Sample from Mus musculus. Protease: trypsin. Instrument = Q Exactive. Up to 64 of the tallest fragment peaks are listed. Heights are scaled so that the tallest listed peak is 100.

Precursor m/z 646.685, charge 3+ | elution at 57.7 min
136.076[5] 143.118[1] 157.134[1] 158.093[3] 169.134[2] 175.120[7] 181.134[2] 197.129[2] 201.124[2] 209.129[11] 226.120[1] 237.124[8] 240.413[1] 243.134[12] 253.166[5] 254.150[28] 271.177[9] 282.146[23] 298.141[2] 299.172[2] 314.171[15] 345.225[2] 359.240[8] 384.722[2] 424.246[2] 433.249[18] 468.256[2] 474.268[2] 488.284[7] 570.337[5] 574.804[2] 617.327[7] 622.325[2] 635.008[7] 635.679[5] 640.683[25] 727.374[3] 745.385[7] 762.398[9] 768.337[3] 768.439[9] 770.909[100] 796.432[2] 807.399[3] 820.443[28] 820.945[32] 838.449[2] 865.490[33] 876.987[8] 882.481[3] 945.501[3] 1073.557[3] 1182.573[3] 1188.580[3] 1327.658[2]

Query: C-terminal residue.
Arginine [R].

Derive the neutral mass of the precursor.
Computed: 1937.033 Da. Method: (m/z − 1.00728) × 3.

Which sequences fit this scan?
(+57.02)-QLVPVRDQSLQEELAR (90%)

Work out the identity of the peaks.
175.120: y1
359.240: y3
488.284: y4
617.327: y5
745.385: y6
945.501: y8
1073.557: y9
1188.580: y10
770.909: y13++
820.443: y14++
876.987: y15++
299.172: b2
865.490: b7
433.249: b7++
727.374: y6-H2O
1327.658: y11-NH3
762.398: y13-NH3++
282.146: b2-NH3
424.246: b7-H2O++
158.093: a1
271.177: a2
640.683: prec-H2O+++
169.134: int. VP-CO
197.129: int. VP
201.124: int. SL
243.134: int. EL
314.171: int. ELA
468.256: int. PVRD
820.945: y14++ 13C

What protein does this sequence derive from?
Alpha-actinin-2 (Actn2, Q9JI91), residues 616 to 631.

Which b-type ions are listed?
b2 and b7.